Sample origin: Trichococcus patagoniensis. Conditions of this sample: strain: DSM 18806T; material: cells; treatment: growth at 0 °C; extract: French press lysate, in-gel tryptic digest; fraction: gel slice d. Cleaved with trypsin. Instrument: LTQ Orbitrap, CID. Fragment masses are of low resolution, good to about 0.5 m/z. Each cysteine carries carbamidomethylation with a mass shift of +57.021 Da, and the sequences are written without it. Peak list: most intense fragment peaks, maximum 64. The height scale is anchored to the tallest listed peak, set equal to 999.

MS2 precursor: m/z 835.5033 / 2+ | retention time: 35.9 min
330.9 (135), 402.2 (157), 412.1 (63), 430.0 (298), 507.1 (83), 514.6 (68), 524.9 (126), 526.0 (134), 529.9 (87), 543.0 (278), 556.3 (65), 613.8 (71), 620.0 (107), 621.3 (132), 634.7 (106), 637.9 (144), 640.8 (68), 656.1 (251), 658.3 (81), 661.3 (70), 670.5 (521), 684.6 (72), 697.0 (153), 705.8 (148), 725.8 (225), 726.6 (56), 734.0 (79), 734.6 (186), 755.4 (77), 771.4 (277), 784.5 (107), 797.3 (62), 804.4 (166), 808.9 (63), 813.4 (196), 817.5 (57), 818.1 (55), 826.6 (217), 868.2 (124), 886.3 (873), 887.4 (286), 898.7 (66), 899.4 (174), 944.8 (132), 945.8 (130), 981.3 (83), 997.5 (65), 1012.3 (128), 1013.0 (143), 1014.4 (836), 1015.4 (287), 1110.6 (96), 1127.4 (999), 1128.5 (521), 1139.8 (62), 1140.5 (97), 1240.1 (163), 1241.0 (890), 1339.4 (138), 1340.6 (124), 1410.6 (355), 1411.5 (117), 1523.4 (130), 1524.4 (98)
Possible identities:
1. TTQVILKDIQQAALK, probability 99%
Chemical formula: C74H132N20O23
Theoretical neutral mass: 1668.9774 Da
Error: +8.8 ppm
Bonds covered: 9 of 14
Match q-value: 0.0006
Protein match: Large ribosomal subunit protein bL25 (rplY, A0A2T5IE17)
Location: 68-82
Protein's organism: Trichococcus patagoniensis
Measured neutral mass: 1668.992 Da
Explained peaks:
330.9 135 b3 or y3
402.2 157 y4
412.1 63 b4-H2O
430.0 298 b4
507.1 83 ?
514.6 68 ?
524.9 126 ?
526.0 134 b5-NH3
529.9 87 y5
543.0 278 b5
556.3 65 ?
613.8 71 ?
620.0 107 ?
621.3 132 ?
634.7 106 b11²⁺
637.9 144 ?
640.8 68 ?
656.1 251 b6
658.3 81 y6
661.3 70 ?
670.5 521 y12²⁺ or b12²⁺
684.6 72 ?
697.0 153 ?
705.8 148 b13²⁺
725.8 225 ?
726.6 56 ?
734.0 79 ?
734.6 186 ?
755.4 77 ?
771.4 277 y7
784.5 107 b7
797.3 62 ?
804.4 166 ?
808.9 63 ?
813.4 196 ?
817.5 57 ?
818.1 55 ?
826.6 217 precursor-H2O²⁺
868.2 124 y8-H2O
886.3 873 y8
887.4 286 y8 isotope
898.7 66 ?
899.4 174 b8
944.8 132 ?
945.8 130 ?
981.3 83 ?
997.5 65 y9-NH3
1012.3 128 b9
1013.0 143 ?
1014.4 836 y9
1015.4 287 y9 isotope
1110.6 96 ?
1127.4 999 y10
1128.5 521 y10 isotope
1139.8 62 ?
1140.5 97 b10
1240.1 163 ?
1241.0 890 y11
1339.4 138 b12 or y12
1340.6 124 ?
1410.6 355 b13
1411.5 117 b13 isotope
1523.4 130 ?
1524.4 98 ?